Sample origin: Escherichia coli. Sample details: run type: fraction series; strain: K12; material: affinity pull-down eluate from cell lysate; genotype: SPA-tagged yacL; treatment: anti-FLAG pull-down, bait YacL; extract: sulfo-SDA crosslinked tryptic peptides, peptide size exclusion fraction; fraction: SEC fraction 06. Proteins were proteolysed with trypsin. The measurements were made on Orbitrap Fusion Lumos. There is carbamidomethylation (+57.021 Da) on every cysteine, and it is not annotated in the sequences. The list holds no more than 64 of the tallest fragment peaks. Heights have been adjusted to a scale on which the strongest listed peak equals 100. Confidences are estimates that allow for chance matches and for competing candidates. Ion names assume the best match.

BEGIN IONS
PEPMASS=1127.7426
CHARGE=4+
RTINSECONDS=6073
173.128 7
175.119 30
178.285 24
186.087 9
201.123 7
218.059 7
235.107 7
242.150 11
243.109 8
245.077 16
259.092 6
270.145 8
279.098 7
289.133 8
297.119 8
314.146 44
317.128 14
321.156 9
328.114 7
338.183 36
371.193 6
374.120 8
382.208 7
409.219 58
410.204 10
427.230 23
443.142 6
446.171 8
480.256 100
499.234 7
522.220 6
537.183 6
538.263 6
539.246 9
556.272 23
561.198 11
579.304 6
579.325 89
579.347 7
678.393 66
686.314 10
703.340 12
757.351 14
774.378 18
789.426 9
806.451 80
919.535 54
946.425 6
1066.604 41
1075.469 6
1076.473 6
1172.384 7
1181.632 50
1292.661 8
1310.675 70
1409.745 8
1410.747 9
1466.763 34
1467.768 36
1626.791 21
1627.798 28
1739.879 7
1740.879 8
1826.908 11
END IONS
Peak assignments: 173.13: int. SL-CO, 175.12: y1, 186.09: b2, 201.12: int. SL, 218.06: int. CG, 235.11: int. AY, 242.15: int. QL, 243.11: int. NQ, 245.08: int. DE, 259.09: int. EE, 279.10: int. YD, 297.12: b3-NH3, 314.15: b3, 317.13: int. CGV, 321.16: y2-NH3, 338.18: y2, 371.19: int. QLE, 374.12: int. DEE, 409.22: y3, 410.20: b4-NH3, 427.23: b4, 446.17: int. CGVE, 480.26: y4, 537.18: int. YDEE, 538.26: b5-H2O, 539.25: b5-NH3, 556.27: b5, 579.33: y5, 678.39: y6, 686.31: b6-NH3, 703.34: b6, 757.35: b7-NH3, 774.38: b7, 789.43: y7-NH3, 806.45: y7, 919.54: y8, 946.43: b9, 1066.60: y9, 1075.47: b10, 1076.47: b10 isotope, 1181.63: y10, 1292.66: y11-H2O, 1310.68: y11, 1409.75: y12, 1410.75: y12 isotope, 1466.76: y13, 1467.77: y13 isotope, 1626.79: y14, 1627.80: y14 isotope, 1739.88: y15, 1740.88: y15 isotope, 1826.91: y16
Ranked matches: {"ANQLEFAGDEM[Oxidation]EEGMNYYDEESLSLCGVEDFLQVVAAYR": "50%", "ANQLEFAGDEMEEGM[Oxidation]NYYDEESLSLCGVEDFLQVVAAYR": "45%"}
Protein match: UPF0231 protein YacL (yacL, P0A8E6) | Position in protein: 76-114 | Measured neutral mass: 4506.941 Da